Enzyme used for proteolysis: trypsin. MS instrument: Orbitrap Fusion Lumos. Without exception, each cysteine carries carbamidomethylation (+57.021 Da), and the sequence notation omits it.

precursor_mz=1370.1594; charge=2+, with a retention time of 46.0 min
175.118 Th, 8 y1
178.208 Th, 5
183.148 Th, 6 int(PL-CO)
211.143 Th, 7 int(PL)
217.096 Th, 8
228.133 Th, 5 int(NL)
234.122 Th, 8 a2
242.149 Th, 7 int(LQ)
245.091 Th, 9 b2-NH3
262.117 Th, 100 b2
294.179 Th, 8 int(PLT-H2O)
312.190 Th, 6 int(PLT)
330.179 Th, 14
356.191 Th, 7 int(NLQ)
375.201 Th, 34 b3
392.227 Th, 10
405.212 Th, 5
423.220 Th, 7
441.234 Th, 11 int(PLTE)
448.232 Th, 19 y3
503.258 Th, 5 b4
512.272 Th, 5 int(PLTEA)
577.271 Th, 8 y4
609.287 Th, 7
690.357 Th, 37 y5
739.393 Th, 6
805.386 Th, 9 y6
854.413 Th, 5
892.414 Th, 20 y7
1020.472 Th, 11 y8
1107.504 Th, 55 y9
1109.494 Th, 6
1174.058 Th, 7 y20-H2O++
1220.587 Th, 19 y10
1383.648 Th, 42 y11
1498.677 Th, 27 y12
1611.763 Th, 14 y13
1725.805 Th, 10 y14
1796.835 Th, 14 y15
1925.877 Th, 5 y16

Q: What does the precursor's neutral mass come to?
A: 2738.304 Da, from (m/z − 1.00728) × 2.

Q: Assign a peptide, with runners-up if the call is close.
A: FNLQPLTEANLDYLSQSDLECLR - 0.99

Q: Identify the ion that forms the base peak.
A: m/z 262.117 is identified as b2, representing the first 2 residues (FN), charge 1+.

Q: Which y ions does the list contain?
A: y1, y3, y4, y5, y6, y7, y8, y9, y10, y11, y12, y13, y14, y15 and y16.